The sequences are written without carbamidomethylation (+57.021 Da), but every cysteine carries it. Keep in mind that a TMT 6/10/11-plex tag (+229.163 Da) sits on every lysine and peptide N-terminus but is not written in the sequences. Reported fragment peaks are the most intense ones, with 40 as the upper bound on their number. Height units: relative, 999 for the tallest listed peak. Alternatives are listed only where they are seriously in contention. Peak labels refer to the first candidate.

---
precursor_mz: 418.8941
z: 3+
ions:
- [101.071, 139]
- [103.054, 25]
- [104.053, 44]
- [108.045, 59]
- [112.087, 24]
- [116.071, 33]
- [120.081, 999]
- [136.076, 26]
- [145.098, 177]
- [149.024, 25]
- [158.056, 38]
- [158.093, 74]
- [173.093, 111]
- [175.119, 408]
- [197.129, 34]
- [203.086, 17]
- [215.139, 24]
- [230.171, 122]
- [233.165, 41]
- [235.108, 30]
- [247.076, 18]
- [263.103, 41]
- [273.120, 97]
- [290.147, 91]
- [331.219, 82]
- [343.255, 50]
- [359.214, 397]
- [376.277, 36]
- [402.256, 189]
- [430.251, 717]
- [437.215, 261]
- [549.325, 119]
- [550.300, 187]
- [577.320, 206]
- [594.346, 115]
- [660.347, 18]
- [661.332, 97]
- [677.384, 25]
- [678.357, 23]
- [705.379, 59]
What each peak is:
m/z 175.119: y_1
m/z 290.147: y_2
m/z 437.215: y_3
m/z 550.300: y_4
m/z 678.357: y_5
m/z 359.214: b_1
m/z 430.251: b_2
m/z 577.320: b_3
m/z 705.379: b_4
m/z 158.093: y_1-NH3
m/z 273.120: y_2-NH3
m/z 660.347: y_5-H2O
m/z 661.332: y_5-NH3
m/z 331.219: a_1
m/z 402.256: a_2
m/z 549.325: a_3
m/z 677.384: a_4
m/z 235.108: int FD-CO
m/z 263.103: int FD
m/z 101.071: imm(Q)
m/z 112.087: imm(R-NH3)
m/z 120.081: imm(F)
m/z 230.171: cleaved tag
Plausible peptides:
#1 EAFQLFDR (prob. 0.99)
PTMs: only the fixed ones
Theoretical neutral mass: 1253.6607 Da
Error: -0.2 ppm
Bonds covered: 7 of 7
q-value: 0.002
Species: Homo sapiens
Neutral mass: 1253.660 Da

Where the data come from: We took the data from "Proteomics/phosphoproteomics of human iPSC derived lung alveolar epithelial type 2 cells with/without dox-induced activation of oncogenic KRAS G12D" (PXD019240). The specimen is from Homo sapiens. Recorded for this sample: strain: iPSC line with NKX2-1 GFP and SFTPC tdTomato reporters; material: iPSC-derived alveolar epithelial type 2 cells; genotype: doxycycline-inducible KRAS G12D in AAVS1; extract: whole proteome; tmt mix: doxycycline vs vehicle. Protease: trypsin. Analysis was carried out on Q Exactive HF-X. Peaks come from MaxQuant's processed lists, in which most multiply charged fragments are given as 1+.